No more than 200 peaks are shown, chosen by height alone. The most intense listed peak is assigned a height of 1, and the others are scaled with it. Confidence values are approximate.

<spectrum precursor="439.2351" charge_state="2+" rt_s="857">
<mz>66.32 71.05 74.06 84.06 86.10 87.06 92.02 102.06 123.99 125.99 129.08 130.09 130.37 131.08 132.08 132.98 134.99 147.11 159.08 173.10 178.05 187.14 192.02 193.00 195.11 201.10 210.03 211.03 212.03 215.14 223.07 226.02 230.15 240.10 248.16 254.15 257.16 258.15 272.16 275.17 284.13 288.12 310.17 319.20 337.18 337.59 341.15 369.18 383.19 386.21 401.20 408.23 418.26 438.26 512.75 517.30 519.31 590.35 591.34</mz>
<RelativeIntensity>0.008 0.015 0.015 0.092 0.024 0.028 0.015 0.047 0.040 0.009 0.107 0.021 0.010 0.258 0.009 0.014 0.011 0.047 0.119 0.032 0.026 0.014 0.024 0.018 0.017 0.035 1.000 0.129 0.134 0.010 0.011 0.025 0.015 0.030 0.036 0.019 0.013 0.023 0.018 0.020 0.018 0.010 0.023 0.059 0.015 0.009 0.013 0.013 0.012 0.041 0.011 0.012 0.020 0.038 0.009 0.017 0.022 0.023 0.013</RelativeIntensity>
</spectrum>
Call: SAEATVATK
Confidence: secure
Modified residues: none | Formula: C36H64N10O15 | Calculated mass: 876.4553 Da | Intensity explained: 25% | Bonds covered: 7 of 8 | Protein: Cytoskeleton protein RodZ (rodZ, Q8DMX7) | Position in protein: 227-235 | Species: Streptococcus pneumoniae | Neutral mass: 876.456 Da | Stretches of unproven order: S1-A2
Fragment annotation: immonium T 74.06; immonium E 102.06; a2 131.08; a2 iso1 132.08; y1 147.11; b2 159.08; y2-H2O 230.15; y2 248.16; int. ATV-H2O 254.15; int. ATV 272.16; b3 288.12; y3 319.20; b4-H2O 341.15; y4 418.26; y5 519.31; y6 590.35

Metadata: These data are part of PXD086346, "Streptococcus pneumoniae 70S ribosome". Sample source (organism): Streptococcus pneumoniae TIGR4. Conditions of this sample: strain: TIGR4; material: purified 70S ribosome; extract: in-gel trypsin digest, three gel slices. The protease used was trypsin. Spectra from Q Exactive HF.